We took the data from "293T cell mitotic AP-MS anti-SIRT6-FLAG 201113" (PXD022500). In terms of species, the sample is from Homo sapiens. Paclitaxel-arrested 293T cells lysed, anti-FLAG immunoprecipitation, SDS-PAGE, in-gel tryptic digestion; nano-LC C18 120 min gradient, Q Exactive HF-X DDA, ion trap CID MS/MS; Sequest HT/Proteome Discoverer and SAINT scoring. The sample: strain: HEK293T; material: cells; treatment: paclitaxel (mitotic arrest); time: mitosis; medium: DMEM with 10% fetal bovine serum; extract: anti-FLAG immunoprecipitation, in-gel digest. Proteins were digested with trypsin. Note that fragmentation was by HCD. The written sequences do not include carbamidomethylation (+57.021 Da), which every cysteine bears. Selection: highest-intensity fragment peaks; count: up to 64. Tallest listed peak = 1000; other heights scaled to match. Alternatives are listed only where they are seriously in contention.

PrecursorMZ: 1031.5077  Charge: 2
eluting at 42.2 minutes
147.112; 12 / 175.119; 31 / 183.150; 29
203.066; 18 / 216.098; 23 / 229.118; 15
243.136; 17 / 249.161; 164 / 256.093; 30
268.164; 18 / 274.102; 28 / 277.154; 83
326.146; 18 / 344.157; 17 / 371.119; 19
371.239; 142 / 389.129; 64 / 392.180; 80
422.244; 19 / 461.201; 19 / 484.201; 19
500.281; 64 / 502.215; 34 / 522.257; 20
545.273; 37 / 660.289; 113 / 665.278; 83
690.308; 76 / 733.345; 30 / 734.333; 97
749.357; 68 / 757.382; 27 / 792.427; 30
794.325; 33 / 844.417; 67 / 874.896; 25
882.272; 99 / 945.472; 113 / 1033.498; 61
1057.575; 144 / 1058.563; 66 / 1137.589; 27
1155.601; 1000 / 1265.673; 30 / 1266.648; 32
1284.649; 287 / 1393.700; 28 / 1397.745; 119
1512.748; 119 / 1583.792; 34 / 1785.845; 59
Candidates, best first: {"YIDSADLEPITSQEEPVR": "99%"}
Formula: C89H140N22O34; Precursor mass error: +5.1 ppm; Share of listed intensity explained: 73%; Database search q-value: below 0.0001; Stretches of unproven order: Y1-I2, Q13-E14, P16-V17
Ions assigned:
175.119 → y1
203.066 → internal DS
216.098 → internal SQ
229.118 → internal ID
243.136 → internal LE
249.161 → a2
256.093 → internal DSA-18
274.102 → internal DSA
277.154 → b2
371.239 → y3
389.129 → internal DSAD
392.180 → b3
461.201 → b4-18
484.201 → internal QEEP
500.281 → y4
665.278 → b6
757.382 → y6
844.417 → y7
945.472 → y8
1058.563 → y9
1137.589 → y10-18
1155.601 → y10
1266.648 → y11-18
1284.649 → y11
1397.745 → y12
1512.748 → y13
1583.792 → y14
1785.845 → y16